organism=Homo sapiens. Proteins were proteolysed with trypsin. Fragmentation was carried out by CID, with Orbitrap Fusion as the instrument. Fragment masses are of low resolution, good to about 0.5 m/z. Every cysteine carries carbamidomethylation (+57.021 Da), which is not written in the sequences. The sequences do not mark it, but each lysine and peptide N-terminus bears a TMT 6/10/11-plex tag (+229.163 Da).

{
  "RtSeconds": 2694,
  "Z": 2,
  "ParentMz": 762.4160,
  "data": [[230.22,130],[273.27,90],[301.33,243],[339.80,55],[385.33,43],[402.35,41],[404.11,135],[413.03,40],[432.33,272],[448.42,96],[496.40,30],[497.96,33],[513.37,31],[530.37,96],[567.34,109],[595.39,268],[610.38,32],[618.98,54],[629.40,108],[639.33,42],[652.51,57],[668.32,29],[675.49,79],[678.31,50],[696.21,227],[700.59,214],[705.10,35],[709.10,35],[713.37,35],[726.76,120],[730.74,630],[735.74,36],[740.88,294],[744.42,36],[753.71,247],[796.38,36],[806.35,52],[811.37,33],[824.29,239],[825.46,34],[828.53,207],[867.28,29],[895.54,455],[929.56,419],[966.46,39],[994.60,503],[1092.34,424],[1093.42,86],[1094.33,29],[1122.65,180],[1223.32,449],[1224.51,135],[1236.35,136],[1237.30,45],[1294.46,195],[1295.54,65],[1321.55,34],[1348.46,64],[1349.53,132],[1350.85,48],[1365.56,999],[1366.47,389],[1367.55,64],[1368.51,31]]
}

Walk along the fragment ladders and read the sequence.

Since the precursor at m/z 762.4160 has charge 2+, its neutral mass is 1522.817 Da.

With water plus a proton (19.018) as the starting point, the y ladder from the C-terminus reads:
y? 402.35: +383.33 = a gap of unknown composition
y? 530.37: +128.02 = Q
y? 629.40: +99.03 = V
y? 700.59: +71.19 = A
y? 828.53: +127.94 = Q
y? 929.56: +101.03 = T
y? 1092.34: +162.78 = Y
y? 1223.32: +130.98 = M
Delta (MH+ - last y): 300.50 = A with the terminal +229.16

Starting from a proton (1.007), the b series reads from the N-terminus:
b1 301.33: +300.32 = A with the terminal +229.16
b2 432.33: +131.00 = M
b3 595.39: +163.06 = Y
b4 696.21: +100.82 = T
b5 824.29: +128.08 = Q
b6 895.54: +71.25 = A
b7 994.60: +99.06 = V
b8 1122.65: +128.05 = Q
b10 1349.53: +226.88 = a gap that may be A + R, or L/I + N, or Q + V (this step gives no order)
The whole peptide (MH+ - H2O) lies 156.28 above the last b ion, matching R

So far the sequence reads AMYTQAVQ[gap 226.88]R, with masses in place of the unread parts.

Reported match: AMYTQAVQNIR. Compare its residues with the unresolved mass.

226.88: NI, 227.127 by calculation
The whole peptide comes to 1522.813 Da, against 1522.817 measured.

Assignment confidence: confident, 99%
Peak labels:
273.27: a1+
301.33: b1+
385.33: y3-NH3+
402.35: y3+
404.11: a2+
432.33: b2+
513.37: y4-NH3+
530.37: y4+
567.34: a3+
595.39: b3+
629.40: y5+
668.32: a4+
678.31: b4-H2O+
696.21: b4+
700.59: y6+
753.71: precursor-H2O++
796.38: a5+
806.35: b5-H2O+
811.37: y7-NH3+
824.29: b5+
825.46: b5+ 13C
828.53: y7+
895.54: b6+
929.56: y8+
994.60: b7+
1092.34: y9+
1093.42: y9+ 13C
1122.65: b8+
1223.32: y10+
1224.51: y10+ 13C
1349.53: b10+